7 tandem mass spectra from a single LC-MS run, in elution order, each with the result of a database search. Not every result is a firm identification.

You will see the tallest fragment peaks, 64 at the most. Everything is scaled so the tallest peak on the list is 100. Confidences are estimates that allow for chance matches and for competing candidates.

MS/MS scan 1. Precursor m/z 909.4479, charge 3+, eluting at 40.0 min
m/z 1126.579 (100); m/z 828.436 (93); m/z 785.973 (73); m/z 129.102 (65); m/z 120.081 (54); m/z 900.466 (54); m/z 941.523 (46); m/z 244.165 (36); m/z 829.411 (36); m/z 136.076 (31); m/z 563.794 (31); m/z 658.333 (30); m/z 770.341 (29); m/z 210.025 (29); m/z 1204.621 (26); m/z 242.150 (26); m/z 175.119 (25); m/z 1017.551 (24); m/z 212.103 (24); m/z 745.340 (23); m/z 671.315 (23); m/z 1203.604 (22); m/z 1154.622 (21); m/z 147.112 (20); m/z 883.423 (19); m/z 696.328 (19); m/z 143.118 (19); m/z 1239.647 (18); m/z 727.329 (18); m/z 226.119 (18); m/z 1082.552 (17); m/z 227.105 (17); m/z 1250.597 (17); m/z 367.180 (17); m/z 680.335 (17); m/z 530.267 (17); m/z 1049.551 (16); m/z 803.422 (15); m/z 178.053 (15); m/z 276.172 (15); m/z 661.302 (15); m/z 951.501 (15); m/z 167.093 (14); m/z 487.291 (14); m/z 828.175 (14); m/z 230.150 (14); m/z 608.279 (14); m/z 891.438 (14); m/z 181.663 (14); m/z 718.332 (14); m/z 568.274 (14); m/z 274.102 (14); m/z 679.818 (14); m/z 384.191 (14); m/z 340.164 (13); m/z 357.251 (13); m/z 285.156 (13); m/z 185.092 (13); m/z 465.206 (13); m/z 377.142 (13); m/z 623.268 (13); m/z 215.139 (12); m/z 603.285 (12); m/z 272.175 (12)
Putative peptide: EGSKEDVNSQGNLQLPENNLSDLPK selected as M+1
Confidence: strong, 90%
Chemical formula: C113H185N33O45; Monoisotopic mass: 2724.3202 Da; Matched intensity: 30%; Residues whose order the peaks leave open: E1-S3, K4-V7, N8-N12, P16-E17, N18-D22
Peak annotations: y1-H2O (129.102), y1 (147.112), y2 (244.165), b3 (274.102), internal-GNL (285.156), y3 (357.251), b4-H2O (384.191), y10²⁺ (563.794), internal-PENNL (568.274), b12²⁺ (623.268), b13²⁺ (679.818), b7-H2O (727.329), b7 (745.340), y8 (900.466), y10 (1126.579), y11 (1239.647)

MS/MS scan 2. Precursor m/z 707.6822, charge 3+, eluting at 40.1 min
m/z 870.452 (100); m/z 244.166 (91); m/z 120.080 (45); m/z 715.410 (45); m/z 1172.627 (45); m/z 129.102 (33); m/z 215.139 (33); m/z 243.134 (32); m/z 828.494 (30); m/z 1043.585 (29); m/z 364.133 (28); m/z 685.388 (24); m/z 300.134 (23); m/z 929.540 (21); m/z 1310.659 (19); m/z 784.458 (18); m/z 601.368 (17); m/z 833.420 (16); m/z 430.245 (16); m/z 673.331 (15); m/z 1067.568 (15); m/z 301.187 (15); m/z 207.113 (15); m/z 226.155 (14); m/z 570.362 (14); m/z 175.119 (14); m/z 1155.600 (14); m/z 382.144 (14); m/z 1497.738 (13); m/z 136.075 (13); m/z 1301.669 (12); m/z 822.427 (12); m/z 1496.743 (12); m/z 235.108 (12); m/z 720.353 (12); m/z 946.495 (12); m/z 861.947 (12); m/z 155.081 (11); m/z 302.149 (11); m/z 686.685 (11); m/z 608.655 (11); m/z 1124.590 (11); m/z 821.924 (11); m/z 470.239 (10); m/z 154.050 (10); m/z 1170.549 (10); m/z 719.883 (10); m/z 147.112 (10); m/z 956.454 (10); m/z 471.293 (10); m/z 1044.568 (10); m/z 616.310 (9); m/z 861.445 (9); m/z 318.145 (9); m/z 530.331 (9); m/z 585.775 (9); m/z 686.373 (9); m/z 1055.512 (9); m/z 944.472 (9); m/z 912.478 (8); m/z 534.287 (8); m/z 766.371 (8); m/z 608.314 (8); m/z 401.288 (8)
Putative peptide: FSM[Oxidation]PGFKGEGPE[Carbamidomethyl]VDVNLPK
Confidence: moderate, 70%
Peak annotations: immonium F (120.080), y1-H2O (129.102), y1 (147.112), internal-PG (155.081), a2 (207.113), y2-H2O (226.155), b2 (235.108), y2 (244.166), internal-PGF (302.149), b3-CH4SO (318.145), b3-H2O (364.133), b3 (382.144), internal-PGFK (430.245), y4 (471.293), y9²⁺ (534.287), y5 (570.362), internal-PGFKGE (616.310), y6 (685.388), y13²⁺ (719.883), y7 (784.458), y15²⁺ (821.924), y15²⁺ M+1 (822.427), y16-H2O²⁺ (861.445), y16-NH3²⁺ (861.947), y16²⁺ (870.452), y9 (1067.568), y10 (1124.590), y12 (1310.659)

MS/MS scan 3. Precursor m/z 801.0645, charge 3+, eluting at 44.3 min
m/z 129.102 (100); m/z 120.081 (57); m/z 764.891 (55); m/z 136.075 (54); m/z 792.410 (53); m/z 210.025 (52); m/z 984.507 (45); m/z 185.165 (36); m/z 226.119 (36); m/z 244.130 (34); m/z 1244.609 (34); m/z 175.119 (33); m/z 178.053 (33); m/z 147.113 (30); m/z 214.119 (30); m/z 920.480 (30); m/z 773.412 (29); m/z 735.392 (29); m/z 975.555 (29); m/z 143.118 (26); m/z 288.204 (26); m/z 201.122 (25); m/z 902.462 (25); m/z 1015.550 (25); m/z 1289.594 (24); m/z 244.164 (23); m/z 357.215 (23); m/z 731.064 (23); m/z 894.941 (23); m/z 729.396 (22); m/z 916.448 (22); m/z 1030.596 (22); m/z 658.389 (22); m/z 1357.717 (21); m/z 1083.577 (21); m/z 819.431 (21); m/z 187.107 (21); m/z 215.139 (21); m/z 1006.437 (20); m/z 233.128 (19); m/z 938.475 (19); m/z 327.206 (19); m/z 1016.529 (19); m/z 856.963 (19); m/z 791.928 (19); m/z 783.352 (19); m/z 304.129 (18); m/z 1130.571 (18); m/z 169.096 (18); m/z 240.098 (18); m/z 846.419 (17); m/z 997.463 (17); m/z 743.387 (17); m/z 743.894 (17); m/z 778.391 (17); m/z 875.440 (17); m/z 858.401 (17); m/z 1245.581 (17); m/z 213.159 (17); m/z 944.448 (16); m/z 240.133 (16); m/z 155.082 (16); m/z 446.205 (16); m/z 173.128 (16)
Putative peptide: GGPGSAVSPYPSFNVSSDVAALH[Carbamidomethyl]K
Confidence: very weak, 25%
Not ruled out: GGPGSAVSPYPSFNVSSD[Carbamidomethyl]VAALHK, very weak, 15%
Too few site-determining ions to place the modification firmly.
Peak annotations, taking the likeliest candidate: immonium F (120.081), y1-H2O (129.102), immonium Y (136.075), y1 (147.113), y14²⁺ (764.891), y15²⁺ (846.419), y16²⁺ (894.941), y17²⁺ (938.475), y9 (984.507), y10 (1083.577)

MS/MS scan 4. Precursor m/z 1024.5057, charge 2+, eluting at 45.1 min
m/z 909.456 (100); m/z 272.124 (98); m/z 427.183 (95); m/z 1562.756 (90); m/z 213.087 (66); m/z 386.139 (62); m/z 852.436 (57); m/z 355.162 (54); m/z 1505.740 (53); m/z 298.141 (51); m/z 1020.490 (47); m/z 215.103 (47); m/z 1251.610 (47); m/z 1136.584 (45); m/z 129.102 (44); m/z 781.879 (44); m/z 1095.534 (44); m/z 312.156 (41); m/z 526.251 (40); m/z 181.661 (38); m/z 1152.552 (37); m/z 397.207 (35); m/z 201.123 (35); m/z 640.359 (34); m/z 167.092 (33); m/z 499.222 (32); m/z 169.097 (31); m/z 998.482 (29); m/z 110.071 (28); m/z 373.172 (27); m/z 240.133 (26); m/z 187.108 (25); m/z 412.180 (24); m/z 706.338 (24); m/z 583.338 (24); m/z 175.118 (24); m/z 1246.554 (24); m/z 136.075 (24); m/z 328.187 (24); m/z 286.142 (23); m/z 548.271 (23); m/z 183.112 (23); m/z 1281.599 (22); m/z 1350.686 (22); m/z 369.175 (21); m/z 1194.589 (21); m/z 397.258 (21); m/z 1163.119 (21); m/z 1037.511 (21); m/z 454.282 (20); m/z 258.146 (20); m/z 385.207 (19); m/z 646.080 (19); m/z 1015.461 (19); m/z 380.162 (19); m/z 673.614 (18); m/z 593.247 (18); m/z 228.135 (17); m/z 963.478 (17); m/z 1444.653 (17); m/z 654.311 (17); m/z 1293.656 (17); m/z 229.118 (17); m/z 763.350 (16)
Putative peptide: VDISAPDVDVQGPDWH[Carbamidomethyl]LK
Confidence: weak, 40%
Not ruled out: VDISAPDVDVQGPD[Carbamidomethyl]WHLK, very weak, 30%
Too few site-determining ions to place the modification firmly.
Peak annotations, taking the likeliest candidate: immonium H (110.071), y1-H2O (129.102), a2 (187.108), b2 (215.103), internal-PDV (312.156), b3 (328.187), b4-H2O (397.207), internal-PDVD (427.183), y3 (454.282), internal-PDVDV (526.251), internal-PDWH[Carbamidomethyl] (593.247), y4 (640.359), internal-PDVDVQ (654.311), y13²⁺ (781.879), y6 (852.436), y7 (909.456), y8-NH3 (1020.490), y8 (1037.511), y9 (1136.584), y10 (1251.610), y11 (1350.686), y13 (1562.756)

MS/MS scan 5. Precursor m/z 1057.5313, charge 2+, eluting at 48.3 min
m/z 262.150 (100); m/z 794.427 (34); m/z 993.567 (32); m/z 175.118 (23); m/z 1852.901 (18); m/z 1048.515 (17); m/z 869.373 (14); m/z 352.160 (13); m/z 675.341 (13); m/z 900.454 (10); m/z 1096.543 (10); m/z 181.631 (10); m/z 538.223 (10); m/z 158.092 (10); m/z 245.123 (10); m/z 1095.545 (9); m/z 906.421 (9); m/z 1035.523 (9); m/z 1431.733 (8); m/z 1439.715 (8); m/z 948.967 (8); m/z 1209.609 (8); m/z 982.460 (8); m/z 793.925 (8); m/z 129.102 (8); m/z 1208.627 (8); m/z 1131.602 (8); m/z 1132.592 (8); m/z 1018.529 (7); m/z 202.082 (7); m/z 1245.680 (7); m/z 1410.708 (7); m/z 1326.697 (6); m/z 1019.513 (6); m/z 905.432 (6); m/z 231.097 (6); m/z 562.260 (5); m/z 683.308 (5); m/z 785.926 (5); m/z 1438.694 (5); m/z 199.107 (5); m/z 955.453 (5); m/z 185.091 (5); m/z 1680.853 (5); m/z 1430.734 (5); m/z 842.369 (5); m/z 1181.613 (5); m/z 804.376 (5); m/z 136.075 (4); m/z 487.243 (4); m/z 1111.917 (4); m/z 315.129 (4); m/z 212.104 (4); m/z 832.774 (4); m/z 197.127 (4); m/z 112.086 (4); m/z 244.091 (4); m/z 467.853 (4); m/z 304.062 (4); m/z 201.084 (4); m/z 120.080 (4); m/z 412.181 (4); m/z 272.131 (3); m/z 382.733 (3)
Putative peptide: [Carbamyl]-ASNPDRGEILLTELQGDSR
Confidence: moderate, 80%
Peak annotations: immonium R-NH3 (112.086), y1-NH3 (158.092), y1 (175.118), b2 (202.082), internal-NP (212.104), internal-TE (231.097), y2-NH3 (245.123), y2 (262.150), y5 (562.260), y6 (675.341), y14²⁺ (793.925), y7 (804.376), y8 (905.432), y9 (1018.529), precursor-H2O²⁺ (1048.515), b10 (1096.543), y10 (1131.602), b11 (1209.609), y13 (1430.734), b13 (1439.715), b15 (1680.853), b17 (1852.901)

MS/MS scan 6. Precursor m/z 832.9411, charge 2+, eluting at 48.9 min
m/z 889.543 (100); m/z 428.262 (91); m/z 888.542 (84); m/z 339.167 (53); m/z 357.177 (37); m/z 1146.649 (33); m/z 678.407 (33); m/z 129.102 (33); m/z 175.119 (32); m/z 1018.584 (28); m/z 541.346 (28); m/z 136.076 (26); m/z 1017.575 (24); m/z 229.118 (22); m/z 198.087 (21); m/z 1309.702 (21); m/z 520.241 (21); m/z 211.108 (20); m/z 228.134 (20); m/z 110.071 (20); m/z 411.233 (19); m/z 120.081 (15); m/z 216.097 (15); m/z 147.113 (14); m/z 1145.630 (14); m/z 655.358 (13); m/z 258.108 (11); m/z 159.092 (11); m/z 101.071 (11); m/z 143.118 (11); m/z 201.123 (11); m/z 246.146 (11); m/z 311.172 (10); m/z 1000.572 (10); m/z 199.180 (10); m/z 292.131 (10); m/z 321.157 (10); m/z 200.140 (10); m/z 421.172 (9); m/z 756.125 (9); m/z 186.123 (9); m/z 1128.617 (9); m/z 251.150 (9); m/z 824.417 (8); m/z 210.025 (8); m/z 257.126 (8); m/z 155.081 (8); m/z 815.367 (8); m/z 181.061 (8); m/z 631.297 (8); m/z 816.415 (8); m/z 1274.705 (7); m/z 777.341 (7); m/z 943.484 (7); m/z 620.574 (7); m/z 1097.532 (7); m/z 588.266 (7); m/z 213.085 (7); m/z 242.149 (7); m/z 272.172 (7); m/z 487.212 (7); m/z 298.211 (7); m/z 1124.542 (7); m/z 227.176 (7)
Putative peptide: [Formyl]-LSQYQEPIHLPGVR
Confidence: moderate, 80%
Not ruled out: LS[Formyl]QYQEPIHLPGVR, very weak, 5%
Too few site-determining ions to place the modification firmly.
Peak annotations, taking the likeliest candidate: immonium Q (101.071), immonium H (110.071), immonium Y (136.076), internal-PG (155.081), y1 (175.119), internal-SQ-H2O (198.087), a2 (201.123), b2-H2O (211.108), internal-SQ (216.097), b2 (229.118), internal-IH (251.150), internal-QE (258.108), internal-QY (292.131), b3-H2O (339.167), b3 (357.177), y4-NH3 (411.233), internal-YQE (421.172), y4 (428.262), b4 (520.241), y5 (541.346), y6 (678.407), b6 (777.341), y8 (888.542), y9 (1017.575), y9 M+1 (1018.584), b9 (1124.542), y10-NH3 (1128.617)

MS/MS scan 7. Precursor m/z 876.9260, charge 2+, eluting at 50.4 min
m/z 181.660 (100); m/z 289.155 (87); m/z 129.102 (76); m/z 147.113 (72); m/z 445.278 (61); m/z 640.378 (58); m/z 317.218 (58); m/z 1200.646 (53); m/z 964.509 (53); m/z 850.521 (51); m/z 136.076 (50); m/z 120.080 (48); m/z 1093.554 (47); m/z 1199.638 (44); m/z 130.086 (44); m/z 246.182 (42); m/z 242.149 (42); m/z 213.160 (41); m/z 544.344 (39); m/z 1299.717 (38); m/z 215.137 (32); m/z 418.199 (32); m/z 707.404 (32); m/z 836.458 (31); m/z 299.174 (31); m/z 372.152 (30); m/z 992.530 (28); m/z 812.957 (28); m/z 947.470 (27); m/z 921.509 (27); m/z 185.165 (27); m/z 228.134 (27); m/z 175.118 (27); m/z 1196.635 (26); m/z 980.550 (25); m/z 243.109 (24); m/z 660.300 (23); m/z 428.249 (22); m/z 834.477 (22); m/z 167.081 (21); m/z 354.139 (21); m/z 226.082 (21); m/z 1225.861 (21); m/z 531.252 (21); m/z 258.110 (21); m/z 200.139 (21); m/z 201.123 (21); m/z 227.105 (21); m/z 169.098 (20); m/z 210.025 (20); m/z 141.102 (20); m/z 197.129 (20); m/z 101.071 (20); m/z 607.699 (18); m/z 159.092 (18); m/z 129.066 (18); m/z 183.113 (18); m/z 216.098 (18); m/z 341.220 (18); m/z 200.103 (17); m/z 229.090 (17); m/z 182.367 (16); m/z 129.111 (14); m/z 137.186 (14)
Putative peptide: [Formyl]-FLENQEQEYVQAVK
Confidence: strong, 85%
Chemical formula: C78H117N19O27; Monoisotopic mass: 1751.8366 Da; Error: +0.5 ppm; Matched intensity: 44%; Residues whose order the peaks leave open: F1-L2, N4-Q5
Peak annotations: immonium Q (101.071), immonium F (120.080), y1-H2O (129.102), y1-NH3 (130.086), immonium Y (136.076), y1 (147.113), y2 (246.182), b2 (289.155), internal-VQA (299.174), y3 (317.218), internal-ENQ-H2O (354.139), internal-ENQ (372.152), b3 (418.199), y4-NH3 (428.249), y4 (445.278), y5 (544.344), b5 (660.300), y6 (707.404), y7 (836.458), y8 (964.509), y9 (1093.554)

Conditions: Source species: Mus musculus. Protease for the digest: trypsin. The peptide ions were fragmented by HCD; the mass spectrometer was Orbitrap Eclipse.